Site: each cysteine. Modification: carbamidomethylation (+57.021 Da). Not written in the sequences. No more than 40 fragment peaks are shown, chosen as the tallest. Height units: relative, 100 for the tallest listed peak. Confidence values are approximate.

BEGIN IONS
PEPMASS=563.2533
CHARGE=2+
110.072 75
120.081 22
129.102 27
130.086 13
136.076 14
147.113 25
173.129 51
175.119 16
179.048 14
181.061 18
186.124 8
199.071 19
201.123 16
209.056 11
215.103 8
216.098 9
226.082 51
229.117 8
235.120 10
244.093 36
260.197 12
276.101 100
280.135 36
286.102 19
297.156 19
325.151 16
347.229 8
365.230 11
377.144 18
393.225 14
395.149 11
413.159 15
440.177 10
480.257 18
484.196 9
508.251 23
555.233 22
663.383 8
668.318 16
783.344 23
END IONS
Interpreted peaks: 179.048 is y1 +C; 276.101 is y2 +P; 413.159 is y3 +H; 484.196 is y4 +A; 555.233 is y5 +A; 668.318 is y6 +L; 783.344 is y7 +D; 244.093 is b2 +EN; 395.149 is y3-H2O; 226.082 is b2-H2O; 325.151 is b3-H2O; 440.177 is b4-H2O; 216.098 is a2; 201.123 is int DL-CO; 215.103 is int VD; 229.117 is int DL; 235.120 is int HP; 393.225 is int LAAH; 110.072 is imm(H)
Possible peptides:
1. ENVDLAAHPC [almost certain, 99%]
Formula: C46H72N14O17S; Precursor error: -0.0 ppm; Cleavages seen: 8 of 9; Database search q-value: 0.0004; Measured neutral mass: 1124.492 Da; Specificity: one end was not made by the enzyme; Order not fixed by the main ion series: E1-N2

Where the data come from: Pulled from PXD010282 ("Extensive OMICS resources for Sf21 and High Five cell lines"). Species listed for the study: Spodoptera frugiperda and Trichoplusia ni. The sample: strain: Sf21; material: cells; extract: tryptic peptides, high pH reversed-phase prefractionated; method: MaxQuant Andromeda peak list, HCD FTMS. Digestion protease: trypsin. Where isotope peaks gave a fragment's charge, it was converted to its singly charged m/z.